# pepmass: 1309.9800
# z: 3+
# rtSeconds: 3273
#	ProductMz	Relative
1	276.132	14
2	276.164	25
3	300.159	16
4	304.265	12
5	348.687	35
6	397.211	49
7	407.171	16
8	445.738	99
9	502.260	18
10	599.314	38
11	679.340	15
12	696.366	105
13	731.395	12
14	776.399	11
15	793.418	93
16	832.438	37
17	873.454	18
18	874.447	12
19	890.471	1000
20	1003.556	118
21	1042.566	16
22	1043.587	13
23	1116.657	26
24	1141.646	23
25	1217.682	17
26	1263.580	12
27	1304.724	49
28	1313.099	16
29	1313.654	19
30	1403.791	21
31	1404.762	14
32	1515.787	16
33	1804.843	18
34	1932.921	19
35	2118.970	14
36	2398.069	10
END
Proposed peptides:
* GFLYIHTPIVTASDC[Carbamidomethyl]EGAGEMFQVSTLLPPPPPETR 99%
Molecular formula: C177H271N43O54S2 | Monoisotopic mass: 3926.9223 Da | Precursor mass error: -1.1 ppm | Intensity explained: 95% | Cleavages seen: 19 of 35 | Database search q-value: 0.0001 | Organism: Toxoplasma gondii | Neutral mass: 3926.918 Da | Stretches of unproven order: G1-H6, P8-I9, T11-D14, C15-E16, G17-A18, G19-E20, M21-Q23, P33-E34, T35-R36
Interpreted peaks:
276.164,y2
502.260,y4
599.314,y5
300.159,y5++
696.366,y6
348.687,y6++
793.418,y7
397.211,y7++
890.471,y8
445.738,y8++
1003.556,y9
1116.657,y10
1217.682,y11
1304.724,y12
1403.791,y13
731.395,b6
832.438,b7
1042.566,b9
1141.646,b10
1515.787,b14
1804.843,b16
1932.921,b18
2118.970,b20
679.340,y6-NH3
776.399,y7-NH3
873.454,y8-NH3
276.132,int. FQ
407.171,int. MFQ

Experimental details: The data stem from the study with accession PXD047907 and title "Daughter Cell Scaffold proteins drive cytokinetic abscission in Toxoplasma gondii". Sample: Toxoplasma gondii GT1. Proteolysis was carried out with trypsin. The spectra were recorded on Q Exactive.